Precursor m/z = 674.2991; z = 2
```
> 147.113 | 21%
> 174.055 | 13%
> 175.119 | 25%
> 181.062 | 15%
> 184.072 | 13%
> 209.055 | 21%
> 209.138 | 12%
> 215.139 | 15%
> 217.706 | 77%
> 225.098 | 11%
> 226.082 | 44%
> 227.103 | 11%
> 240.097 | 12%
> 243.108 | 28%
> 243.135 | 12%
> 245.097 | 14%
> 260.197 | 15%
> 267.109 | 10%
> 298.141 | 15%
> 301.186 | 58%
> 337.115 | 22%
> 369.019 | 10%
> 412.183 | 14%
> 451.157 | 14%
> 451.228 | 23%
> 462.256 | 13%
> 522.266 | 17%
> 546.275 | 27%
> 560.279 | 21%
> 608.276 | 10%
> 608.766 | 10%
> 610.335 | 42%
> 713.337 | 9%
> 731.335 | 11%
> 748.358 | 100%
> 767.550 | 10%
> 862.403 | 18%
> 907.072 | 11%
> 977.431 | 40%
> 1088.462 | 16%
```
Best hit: NQQDNPEANW[Trp->Kynurenin]K
Probability correct: 90%
Next best: none in contention
PTMs: oxidation to kynurenine on W10
Molecular formula: C55H82N18O22
Theoretical neutral mass: 1346.5851 Da
Matched intensity: 43%
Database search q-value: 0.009
Protein's organism: Homo sapiens
Measured neutral mass: 1346.584 Da
Marked peaks:
- 147.113: y1
- 225.098: b2-H2O
- 226.082: b2-NH3
- 243.108: b2
- 298.141: int. PEA
- 412.183: int. NPEA
- 451.228: y3
- 522.266: y4
- 608.276: y10-H2O++
- 608.766: y10-NH3++
- 731.335: y6-NH3
- 748.358: y6
- 862.403: y7
- 977.431: y8
- 1088.462: y9-NH3

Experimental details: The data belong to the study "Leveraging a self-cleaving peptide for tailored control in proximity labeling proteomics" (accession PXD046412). The sample was prepared from Homo sapiens. The study tests a T2A self-cleaving peptide and a non-cleavable mutant as matched controls for TurboID proximity labeling, so that the protein of interest is present in both experimental and control setups. It is applied to find interactors of the glucocorticoid receptor and the SARS-CoV-2 nucleocapsid and NSP7 proteins in doxycycline-inducible human cells. Recorded for this sample: material: cells; extract: streptavidin pull-down of biotinylated proteins. Digestion enzyme: trypsin. Instrument for these spectra: Q Exactive HF. Note that fragments of known charge are reported as if singly charged.